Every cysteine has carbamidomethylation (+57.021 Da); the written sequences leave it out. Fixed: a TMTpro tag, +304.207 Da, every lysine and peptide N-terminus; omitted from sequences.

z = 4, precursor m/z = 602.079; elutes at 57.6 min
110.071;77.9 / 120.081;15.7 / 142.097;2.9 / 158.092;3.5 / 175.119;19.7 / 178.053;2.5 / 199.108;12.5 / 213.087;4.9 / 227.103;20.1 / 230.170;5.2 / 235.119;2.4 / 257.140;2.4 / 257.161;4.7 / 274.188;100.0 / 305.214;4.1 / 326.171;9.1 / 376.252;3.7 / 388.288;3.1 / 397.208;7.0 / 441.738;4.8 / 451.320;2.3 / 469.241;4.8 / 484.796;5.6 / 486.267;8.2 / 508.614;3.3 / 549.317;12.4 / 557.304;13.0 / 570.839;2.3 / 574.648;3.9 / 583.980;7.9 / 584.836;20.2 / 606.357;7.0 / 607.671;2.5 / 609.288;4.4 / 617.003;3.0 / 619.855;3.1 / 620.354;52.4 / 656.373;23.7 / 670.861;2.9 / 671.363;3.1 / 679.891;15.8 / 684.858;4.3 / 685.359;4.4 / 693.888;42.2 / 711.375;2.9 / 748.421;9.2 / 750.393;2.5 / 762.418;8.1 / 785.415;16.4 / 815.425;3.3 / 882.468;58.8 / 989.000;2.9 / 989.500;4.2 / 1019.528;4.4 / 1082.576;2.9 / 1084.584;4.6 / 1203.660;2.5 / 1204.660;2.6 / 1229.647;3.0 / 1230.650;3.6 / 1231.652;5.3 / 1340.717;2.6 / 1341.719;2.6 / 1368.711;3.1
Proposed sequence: ACKEAAFHPEVAPDVR
Probability: 99%
Other possibilities: n/a
Modifications: only the fixed ones | Formula: C94[13C]14H171N25[15N]4O30S | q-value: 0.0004 | Protein: Talin-1 (Tln1, P26039) | Protein's organism: Mus musculus | Precursor neutral mass: 2404.287 Da | Order not shown by the fragments: C2-K3, P13-D14
Fragment assignments:
175.12 → y1
274.19 → y2
486.27 → y4
557.30 → y5
656.37 → y6
785.42 → y7
882.47 → y8
441.74 → y8(2+)
1019.53 → y9
376.25 → b1
484.80 → b3(2+)
549.32 → b4(2+)
584.84 → b5(2+)
620.35 → b6(2+)
693.89 → b7(2+)
762.42 → b8(2+)
508.61 → b8(3+)
583.98 → b10(3+)
617.00 → b11(3+)
711.38 → b14(3+)
158.09 → y1-NH3
257.16 → y2-NH3
469.24 → y4-NH3
199.11 → internal-PE-CO
213.09 → internal-PD
227.10 → internal-PE
235.12 → internal-HP
326.17 → internal-PEV
397.21 → internal-PEVA
609.29 → internal-PEVAPD
110.07 → H immonium
120.08 → F immonium
305.21 → cleaved tag

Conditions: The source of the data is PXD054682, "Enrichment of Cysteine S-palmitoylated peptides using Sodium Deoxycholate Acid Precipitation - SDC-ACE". The study's record names Acyrthosiphon pisum and Mus musculus. Sample details: material: tissue membrane protein fraction (pooled TMT mix of six tissues); tmt channels: kidney, heart, brain, liver, brown adipose tissue, white adipose tissue (2 replicates each), tissue mixture; extract: SDC-ACE enriched de-palmitoylated peptides; method: TMTpro labelling, high pH RP fractionation, Orbitrap Exploris 480, HCD; fraction: high pH fraction 04. Digestion enzyme: trypsin. Fragmented by HCD.